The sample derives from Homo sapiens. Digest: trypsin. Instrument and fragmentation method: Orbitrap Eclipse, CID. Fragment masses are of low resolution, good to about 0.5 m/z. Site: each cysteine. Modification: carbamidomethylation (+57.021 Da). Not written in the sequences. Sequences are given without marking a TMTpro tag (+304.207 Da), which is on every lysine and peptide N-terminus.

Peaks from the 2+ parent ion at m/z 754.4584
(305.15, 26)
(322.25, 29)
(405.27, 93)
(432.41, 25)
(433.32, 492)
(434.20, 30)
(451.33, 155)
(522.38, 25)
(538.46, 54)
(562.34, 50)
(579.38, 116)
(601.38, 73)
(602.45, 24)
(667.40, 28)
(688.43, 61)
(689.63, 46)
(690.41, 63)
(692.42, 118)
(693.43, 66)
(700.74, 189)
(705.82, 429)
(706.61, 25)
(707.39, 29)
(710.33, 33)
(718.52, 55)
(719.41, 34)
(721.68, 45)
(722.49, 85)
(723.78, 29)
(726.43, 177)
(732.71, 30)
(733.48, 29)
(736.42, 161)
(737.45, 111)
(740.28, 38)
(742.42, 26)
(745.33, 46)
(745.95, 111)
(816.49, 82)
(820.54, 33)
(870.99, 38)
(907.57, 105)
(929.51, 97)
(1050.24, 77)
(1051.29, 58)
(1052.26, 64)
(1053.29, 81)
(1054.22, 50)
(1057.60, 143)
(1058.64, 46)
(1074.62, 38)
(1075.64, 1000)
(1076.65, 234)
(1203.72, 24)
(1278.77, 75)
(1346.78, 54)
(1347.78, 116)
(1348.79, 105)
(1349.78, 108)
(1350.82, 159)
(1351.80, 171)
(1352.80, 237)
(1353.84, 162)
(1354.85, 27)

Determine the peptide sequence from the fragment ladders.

The neutral mass is 1506.902 Da for the 2+ precursor at m/z 754.4584.

The y ladder begins at 19.018 (water plus a proton) and is read from the C-terminus:
y1 451.33: +432.31 = K(+304.21)
y2 579.38: +128.05 = Q
y3 692.42: +113.04 = L/I
y4 820.54: +128.12 = Q
y5 907.57: +87.03 = S
y7 1075.64: +168.07 = maybe A + P; order not shown
What remains between the final y ion and the whole peptide (MH+)? 432.27 = Q with the terminal +304.21

Here is the b series, read from the N-terminus and starting from a proton (1.007):
b1 433.32: +432.31 = Q with the terminal +304.21
b3 601.38: +168.06 = maybe A + P; order not shown
b4 688.43: +87.05 = S
b5 816.49: +128.06 = Q
b6 929.51: +113.02 = L/I
b7 1057.60: +128.09 = Q
MH+ less water exceeds the last b ion by 432.30, corresponding to K(+304.21)

The steps fix Q<168.06>SQLQK, where a mass stands for residues that they leave open. Any L could be I.

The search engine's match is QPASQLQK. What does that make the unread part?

Gap 168.06 -> PA (168.090)
Total: 1506.902 Da calculated, 1506.902 Da from the precursor.

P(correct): 0.99
Fragment ions: 1075.64 y(7), 433.32 b(1), 1076.65 y(7) 13C, 451.33 y(1), 1057.60 b(7), 692.42 y(3), 579.38 y(2), 907.57 y(5), 929.51 b(6), 405.27 a(1), 816.49 b(5), 601.38 b(3), 693.43 y(3) 13C, 688.43 b(4), 538.46 y(7)^2, 562.34 y(2)-NH3, 820.54 y(4), 434.20 b(1) 13C, 602.45 b(3) 13C